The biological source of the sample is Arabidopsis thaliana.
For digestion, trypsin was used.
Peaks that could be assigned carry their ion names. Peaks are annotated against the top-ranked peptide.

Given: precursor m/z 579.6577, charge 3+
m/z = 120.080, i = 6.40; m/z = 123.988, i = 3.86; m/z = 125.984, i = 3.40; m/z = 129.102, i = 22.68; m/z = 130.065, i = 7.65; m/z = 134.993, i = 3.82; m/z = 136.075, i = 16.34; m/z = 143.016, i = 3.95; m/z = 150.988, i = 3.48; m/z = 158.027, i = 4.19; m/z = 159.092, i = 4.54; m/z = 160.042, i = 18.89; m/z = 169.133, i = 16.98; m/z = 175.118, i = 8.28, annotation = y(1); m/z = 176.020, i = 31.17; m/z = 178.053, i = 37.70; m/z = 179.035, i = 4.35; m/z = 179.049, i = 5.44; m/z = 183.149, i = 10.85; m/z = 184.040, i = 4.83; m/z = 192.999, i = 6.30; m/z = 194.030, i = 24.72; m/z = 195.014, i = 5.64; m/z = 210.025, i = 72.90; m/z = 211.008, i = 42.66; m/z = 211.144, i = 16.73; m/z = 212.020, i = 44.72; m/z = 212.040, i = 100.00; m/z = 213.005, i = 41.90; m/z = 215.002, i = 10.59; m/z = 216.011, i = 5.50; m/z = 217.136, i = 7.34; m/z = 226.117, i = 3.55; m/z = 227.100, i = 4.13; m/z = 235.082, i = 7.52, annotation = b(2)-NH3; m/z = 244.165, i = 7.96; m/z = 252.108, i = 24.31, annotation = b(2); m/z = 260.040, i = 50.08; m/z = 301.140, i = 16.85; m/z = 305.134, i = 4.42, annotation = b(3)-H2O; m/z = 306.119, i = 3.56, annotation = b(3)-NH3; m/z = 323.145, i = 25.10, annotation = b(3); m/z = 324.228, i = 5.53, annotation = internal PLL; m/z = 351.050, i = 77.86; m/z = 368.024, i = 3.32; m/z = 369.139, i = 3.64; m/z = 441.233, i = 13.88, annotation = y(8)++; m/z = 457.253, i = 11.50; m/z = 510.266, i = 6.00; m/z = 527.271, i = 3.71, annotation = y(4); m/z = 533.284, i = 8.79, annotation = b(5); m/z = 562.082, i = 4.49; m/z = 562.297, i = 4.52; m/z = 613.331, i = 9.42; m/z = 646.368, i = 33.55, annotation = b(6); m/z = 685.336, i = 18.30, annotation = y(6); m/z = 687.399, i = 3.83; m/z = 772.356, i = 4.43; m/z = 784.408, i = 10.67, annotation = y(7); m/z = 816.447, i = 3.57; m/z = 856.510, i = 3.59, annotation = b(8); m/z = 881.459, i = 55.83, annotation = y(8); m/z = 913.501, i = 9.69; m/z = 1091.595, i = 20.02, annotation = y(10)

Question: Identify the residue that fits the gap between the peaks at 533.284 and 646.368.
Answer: The residue mass of leucine or isoleucine (L/I) is 113.084, which matches the gap of 113.084.

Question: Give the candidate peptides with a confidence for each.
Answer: NHAPLLPLPVSAHQSR, 99%

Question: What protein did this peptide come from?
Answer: Decapping 5-like protein (DCP5-L, Q9FH77), residues 404 to 419; it is shared, with other genes numbering 4.